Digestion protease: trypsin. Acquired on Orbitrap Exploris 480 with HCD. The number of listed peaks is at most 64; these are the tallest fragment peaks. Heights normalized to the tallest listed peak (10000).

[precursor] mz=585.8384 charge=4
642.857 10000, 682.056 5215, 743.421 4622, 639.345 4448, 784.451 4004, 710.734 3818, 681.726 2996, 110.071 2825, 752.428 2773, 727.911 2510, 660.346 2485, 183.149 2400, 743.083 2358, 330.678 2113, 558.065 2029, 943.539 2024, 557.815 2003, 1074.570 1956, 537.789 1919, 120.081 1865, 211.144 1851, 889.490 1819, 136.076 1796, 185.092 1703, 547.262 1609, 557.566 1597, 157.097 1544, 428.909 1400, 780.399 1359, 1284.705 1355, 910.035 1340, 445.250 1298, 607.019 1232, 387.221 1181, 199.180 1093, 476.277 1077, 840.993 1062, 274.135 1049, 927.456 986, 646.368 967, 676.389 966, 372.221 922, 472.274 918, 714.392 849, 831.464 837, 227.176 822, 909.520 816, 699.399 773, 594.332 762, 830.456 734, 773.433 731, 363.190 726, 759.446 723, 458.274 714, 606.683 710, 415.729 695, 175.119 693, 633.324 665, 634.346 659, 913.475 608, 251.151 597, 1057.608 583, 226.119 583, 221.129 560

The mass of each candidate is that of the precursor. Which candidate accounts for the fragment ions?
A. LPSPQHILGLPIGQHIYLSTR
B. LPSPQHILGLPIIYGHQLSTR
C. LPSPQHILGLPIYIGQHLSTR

Answer: A
Matching b and y ions: 28 for A, 24 for B and 24 for C.

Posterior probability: 0.99
Peak assignments:
110.071  Imm-H
136.076  Imm-Y
157.097  int(PS-CO)
175.119  y1
183.149  a2
185.092  int(PS)
199.180  int(IL-CO)
211.144  b2
226.119  int(PQ)
227.176  int(IL)
251.151  int(HI)
330.678  b6^2
387.221  b7^2
428.909  y11^3
445.250  y7^2
458.274  y4-H2O
472.274  b9^2
476.277  y4
537.789  y9^2
547.262  int(PSPQH)
557.566  y20^4
557.815  y20^4 isotope
558.065  y20^4 2nd isotope
594.332  y10^2
606.683  y16^3
607.019  y16^3 isotope
634.346  y11-NH3^2
639.345  y5
642.857  y11^2
646.368  int(PQHILG)
660.346  b6
681.726  y18^3
682.056  y18^3 isotope
699.399  y12^2
710.734  y19^3
727.911  y13^2
743.083  y20^3
743.421  y20^3 isotope
752.428  y6
773.433  b7
784.451  y14^2
840.993  y15^2
889.490  y7
909.520  y16^2
943.539  b9
1074.570  y9
1284.705  y11